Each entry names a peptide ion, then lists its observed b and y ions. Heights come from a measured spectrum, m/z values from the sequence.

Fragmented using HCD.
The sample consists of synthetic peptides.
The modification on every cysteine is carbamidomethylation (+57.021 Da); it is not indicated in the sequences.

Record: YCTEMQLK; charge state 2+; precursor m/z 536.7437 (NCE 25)
147.113/4% y1
260.197/5% y2
324.101/39% b2
388.255/2% y3
425.149/2% b3
455.212/16% y7++
519.296/10% y4
554.192/1% b4
648.339/14% y5
685.232/1% b5
749.386/100% y6
813.291/1% b6
909.417/26% y7
926.375/1% b7

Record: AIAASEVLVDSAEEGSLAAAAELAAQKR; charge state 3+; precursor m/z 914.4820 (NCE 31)
175.119/15% y1
185.128/58% b2
256.166/80% b3
303.214/6% y2
327.203/30% b4
414.235/10% b5
431.272/8% y3
479.277/2% y9++
502.310/18% y4
514.796/4% y10++
543.277/30% b6
550.315/3% y11++
573.347/23% y5
606.857/3% y12++
642.346/47% b7
650.373/3% y13++
678.883/8% y14++
686.431/14% y6
743.405/13% y15++
755.430/15% b8
807.926/23% y16++
815.473/18% y7
843.444/15% y17++
854.498/10% b9
886.510/33% y8
886.961/47% y18++
944.474/97% y19++
957.548/40% y9
994.008/98% y20++
1028.585/46% y10
1050.550/100% y21++
1099.622/41% y11
1100.084/35% y22++
1164.606/21% y23++
1208.122/30% y24++
1212.706/14% y12
1243.640/11% y25++
1279.159/11% y26++
1299.738/11% y13
1356.759/24% y14
1485.802/12% y15
1614.845/8% y16
1685.882/3% y17
1887.941/4% y19

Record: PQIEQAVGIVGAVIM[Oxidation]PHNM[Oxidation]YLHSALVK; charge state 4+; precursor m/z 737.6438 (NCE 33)
147.113/9% y1
226.119/22% b2
246.181/6% y2
339.203/16% b3
359.265/6% y3
430.302/5% y4
468.245/17% b4
517.334/9% y5
562.622/3% y14+++
595.644/4% y15+++
596.304/24% b5
596.313/24% y10++
619.323/4% y16+++
638.331/7% y17+++
654.393/10% y6
664.843/12% y11++
667.341/68% b6
713.369/53% y12++
766.409/30% b7
786.887/14% y13++
823.431/100% b8
843.429/34% y14++
892.963/26% y15++
928.482/20% y16++
934.487/5% b26+++
936.515/38% b9
956.992/85% y17++
1006.526/34% y18++
1091.579/6% y20++
1092.605/8% b11
1191.619/5% y10
1361.725/7% y25++
1425.731/16% y12
1425.754/16% y26++

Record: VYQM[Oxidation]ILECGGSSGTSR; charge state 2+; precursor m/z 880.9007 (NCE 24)
391.198/27% b3
538.233/41% b4
651.306/50% y7
651.317/50% b5
708.327/43% y8
749.835/45% y14++
764.401/16% b6
831.367/33% y15++
868.358/65% y9
893.444/11% b7
997.400/88% y10
1053.474/13% b8
1110.484/100% y11
1110.496/100% b9
1223.568/29% y12
1370.604/29% y13

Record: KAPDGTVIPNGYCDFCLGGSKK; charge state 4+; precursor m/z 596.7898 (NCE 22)
147.113/1% y1
285.648/1% b6++
335.182/5% b7++
375.202/1% y7++
391.724/6% b8++
412.219/1% b4
440.250/1% b9++
448.737/1% y8++
469.241/1% b5
476.283/1% y5
534.906/55% y14+++
570.288/7% b6
572.601/6% y15+++
586.265/1% y10++
589.367/1% y6
607.314/1% b12++
667.797/1% y11++
669.357/54% b7
696.308/3% y12++
729.007/1% y20+++
749.397/1% y7
753.329/4% y13++
782.441/21% b8
801.856/100% y14++
858.398/5% y15++
896.466/1% y8
907.932/1% y16++

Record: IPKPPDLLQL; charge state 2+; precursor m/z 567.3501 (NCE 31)
132.102/29% y1
211.144/15% b2
260.160/48% y2
324.689/14% b6++
339.239/16% b3
381.231/23% b7++
501.803/17% b9++
510.808/46% y9++
648.372/37% b6
761.456/100% b7
795.461/67% y7
874.540/96% b8
923.556/20% y8
1002.598/29% b9
1020.609/57% y9

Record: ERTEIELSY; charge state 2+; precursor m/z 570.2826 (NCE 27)
182.081/81% y1
269.113/95% y2
286.151/1% b2
315.166/2% b5++
379.688/9% b6++
382.197/6% y3
387.199/1% b3
436.230/8% b7++
479.746/13% b8++
511.240/2% y4
516.241/10% b4
629.325/23% b5
758.368/97% b6
871.452/100% b7
958.484/55% b8

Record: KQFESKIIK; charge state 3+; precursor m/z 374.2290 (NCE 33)
147.113/100% y1
187.144/1% y3++
251.192/3% y4++
257.161/9% b2
260.197/63% y2
267.140/1% b4++
294.708/17% y5++
310.656/1% b5++
373.281/31% y3
374.703/1% b6++
404.229/13% b3
431.245/3% b7++
432.763/4% y7++
487.787/9% b8++
501.376/7% y4
533.272/5% b4
588.408/13% y5
620.304/6% b5
748.399/7% b6
861.483/1% b7
864.519/2% y7

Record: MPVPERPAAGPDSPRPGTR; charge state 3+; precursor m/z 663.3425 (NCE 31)
175.119/16% y1
229.101/9% b2
328.169/20% b3
342.201/5% y6++
385.717/100% y7++
430.241/8% y4
520.268/3% y10++
555.786/3% y11++
639.831/13% y13++
770.427/4% y7
779.893/5% b15++
782.403/2% y15++
830.929/16% y16++
880.464/4% y17++
885.454/7% y8
907.454/8% b18++
928.990/6% y18++
1218.594/38% b12

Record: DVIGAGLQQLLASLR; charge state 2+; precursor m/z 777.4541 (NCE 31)
175.119/43% y1
215.103/57% b2
288.203/10% y2
328.187/14% b3
375.235/31% y3
385.208/25% b4
446.272/71% y4
513.267/12% b6
559.356/50% y5
670.406/10% y13++
672.440/23% y6
800.499/35% y7
928.557/62% y8
1041.641/18% y9
1098.663/97% y10
1169.700/20% y11
1226.722/100% y12
1339.806/12% y13

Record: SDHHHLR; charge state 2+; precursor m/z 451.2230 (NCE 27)
175.119/16% y1
203.066/1% b2
281.664/18% y4++
288.203/11% y2
340.125/19% b3
350.194/100% y5++
364.167/1% b6++
407.707/7% y6++
425.262/41% y3
477.184/9% b4
562.321/52% y4
614.243/5% b5
699.380/5% y5
727.327/5% b6

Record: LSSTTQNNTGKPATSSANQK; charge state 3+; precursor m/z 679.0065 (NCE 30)
147.113/3% y1
201.123/39% b2
275.171/4% y2
389.203/7% b4
389.214/7% y3
452.230/21% y9++
460.251/4% y4
516.278/10% y10++
595.312/9% y12++
615.310/4% b12++
634.315/12% y6
652.334/6% y13++
709.355/22% y14++
735.363/13% y7
773.384/26% y15++
823.903/59% b17++
823.908/59% y16++
874.432/37% y17++
903.453/77% y9
917.948/100% y18++
944.953/5% b19++
961.464/70% y19++
1088.569/6% y11

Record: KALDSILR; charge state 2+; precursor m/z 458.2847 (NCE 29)
175.119/12% y1
200.139/7% b2
288.203/2% y2
313.223/4% b3
358.719/1% y6++
401.287/2% y3
428.250/4% b4
488.319/36% y4
515.282/1% b5
603.346/32% y5
628.366/2% b6
716.430/73% y6
741.451/2% b7
787.467/100% y7